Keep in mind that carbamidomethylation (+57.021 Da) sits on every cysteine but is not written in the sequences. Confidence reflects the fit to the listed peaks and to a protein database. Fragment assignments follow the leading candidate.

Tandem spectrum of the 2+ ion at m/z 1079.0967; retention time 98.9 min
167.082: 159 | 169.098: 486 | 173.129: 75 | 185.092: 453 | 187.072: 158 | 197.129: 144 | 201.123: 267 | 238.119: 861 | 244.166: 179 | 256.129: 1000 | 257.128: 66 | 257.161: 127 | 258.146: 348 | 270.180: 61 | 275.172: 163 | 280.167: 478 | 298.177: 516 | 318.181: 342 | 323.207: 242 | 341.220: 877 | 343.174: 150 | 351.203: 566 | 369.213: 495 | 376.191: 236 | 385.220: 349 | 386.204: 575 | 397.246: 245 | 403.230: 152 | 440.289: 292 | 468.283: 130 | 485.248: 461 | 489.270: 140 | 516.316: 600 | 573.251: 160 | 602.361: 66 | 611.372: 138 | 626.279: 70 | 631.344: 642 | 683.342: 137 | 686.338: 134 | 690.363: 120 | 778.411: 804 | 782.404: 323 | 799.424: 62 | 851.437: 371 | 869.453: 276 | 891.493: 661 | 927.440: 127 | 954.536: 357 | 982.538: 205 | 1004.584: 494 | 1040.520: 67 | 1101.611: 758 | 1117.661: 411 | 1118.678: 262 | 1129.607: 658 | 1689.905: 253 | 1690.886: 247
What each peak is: [(167.082, "internal PS-H2O"), (169.098, "b(2)"), (173.129, "internal SI-CO"), (185.092, "internal PS"), (201.123, "internal SI"), (238.119, "b(3)-H2O"), (256.129, "b(3)"), (257.161, "y(2)-H2O"), (258.146, "y(2)-NH3"), (275.172, "y(2)"), (280.167, "internal PSI-H2O"), (298.177, "internal PSI"), (341.220, "a(4)"), (351.203, "b(4)-H2O"), (369.213, "b(4)"), (385.220, "y(3)-H2O"), (386.204, "y(3)-NH3"), (397.246, "internal PSIV"), (403.230, "y(3)"), (440.289, "a(5)"), (468.283, "b(5)"), (489.270, "internal LLFD"), (516.316, "y(4)"), (631.344, "y(5)"), (778.411, "y(6)"), (891.493, "y(7)"), (927.440, "b(9)"), (1004.584, "y(8)"), (1040.520, "b(10)"), (1117.661, "y(9)"), (1689.905, "y(14)")]
ID: APSIVTDENILLLFDIQQK, probability 99%
Calculated monoisotopic mass: 2156.1729 Da
Mass error: +2.8 ppm
Intensity explained: 67%
Backbone bonds with an ion: 13 of 18
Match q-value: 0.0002
Stretches of unproven order: A1-P2, T6-N9, Q18-K19

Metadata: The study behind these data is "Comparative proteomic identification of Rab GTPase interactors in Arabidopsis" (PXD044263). The analysed material came from Arabidopsis thaliana. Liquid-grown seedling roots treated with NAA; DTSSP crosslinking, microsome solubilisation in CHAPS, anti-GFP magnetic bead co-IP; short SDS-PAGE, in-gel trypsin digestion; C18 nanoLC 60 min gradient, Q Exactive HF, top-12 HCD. The sample: strain: Col-0; material: roots; treatment: naphthyl acetic acid; dose: 5 µM; time: 3 days after treatment (17 days growth); medium: 0.3x Murashige and Skoog, 1% sucrose, liquid; extract: anti-GFP co-immunoprecipitation of crosslinked microsomes. Cleavage enzyme: trypsin.